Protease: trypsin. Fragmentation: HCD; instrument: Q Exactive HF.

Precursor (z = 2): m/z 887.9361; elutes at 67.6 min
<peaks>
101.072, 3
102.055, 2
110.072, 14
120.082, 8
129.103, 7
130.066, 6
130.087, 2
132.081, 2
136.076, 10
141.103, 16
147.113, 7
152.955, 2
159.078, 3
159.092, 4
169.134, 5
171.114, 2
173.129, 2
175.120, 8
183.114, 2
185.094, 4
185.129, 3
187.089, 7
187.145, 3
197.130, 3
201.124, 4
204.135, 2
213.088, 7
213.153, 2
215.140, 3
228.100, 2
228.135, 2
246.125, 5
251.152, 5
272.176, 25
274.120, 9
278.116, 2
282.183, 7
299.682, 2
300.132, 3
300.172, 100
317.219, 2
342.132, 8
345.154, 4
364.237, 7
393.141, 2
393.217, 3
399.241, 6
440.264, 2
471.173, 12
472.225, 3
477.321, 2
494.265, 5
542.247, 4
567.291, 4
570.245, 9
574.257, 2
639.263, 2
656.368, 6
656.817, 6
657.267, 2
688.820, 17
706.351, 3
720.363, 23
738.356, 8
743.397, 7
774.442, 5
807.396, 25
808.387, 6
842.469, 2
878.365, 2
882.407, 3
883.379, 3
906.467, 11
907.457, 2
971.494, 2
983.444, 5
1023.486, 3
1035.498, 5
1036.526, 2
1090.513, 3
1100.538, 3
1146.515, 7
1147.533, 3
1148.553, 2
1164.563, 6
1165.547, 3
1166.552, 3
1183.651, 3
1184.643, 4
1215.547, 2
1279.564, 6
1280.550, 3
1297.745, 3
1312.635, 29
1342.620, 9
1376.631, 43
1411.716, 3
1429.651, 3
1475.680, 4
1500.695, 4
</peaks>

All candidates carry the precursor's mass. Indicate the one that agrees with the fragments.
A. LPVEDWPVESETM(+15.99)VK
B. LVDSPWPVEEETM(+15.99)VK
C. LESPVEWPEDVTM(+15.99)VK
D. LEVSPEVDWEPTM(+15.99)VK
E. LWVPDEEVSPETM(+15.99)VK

Chosen: E (LWVPDEEVSPETM(+15.99)VK). Matched ions (b and y): 4 for A, 3 for B, 3 for C, 4 for D and 15 for E.

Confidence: 0.99
Fragment ions: 102.055 imm E, 129.103 y1-H2O+, 130.087 y1-NH3+, 147.113 y1+, 159.092 imm W, 169.134 internal VP-CO, 185.094 internal SP, 197.130 internal VP, 213.088 internal PD, 272.176 a2+, 300.172 b2+, 342.132 internal PDE, 393.217 y3+, 399.241 b3+, 471.173 internal PDEE, 494.265 y4+, 570.245 internal PDEEV, 574.257 y10-NH3++, 656.368 y6-CH4SO+, 656.817 y12-CH4SO++, 688.820 y12++, 706.351 y13-CH4SO++, 720.363 y6+, 738.356 y13++, 743.397 y7-CH4SO+, 807.396 y7+, 842.469 y8-CH4SO+, 906.467 y8+, 1035.498 y9+, 1147.533 y10-NH3+, 1164.563 y10+, 1279.564 y11+, 1312.635 y12-CH4SO+, 1376.631 y12+, 1475.680 y13+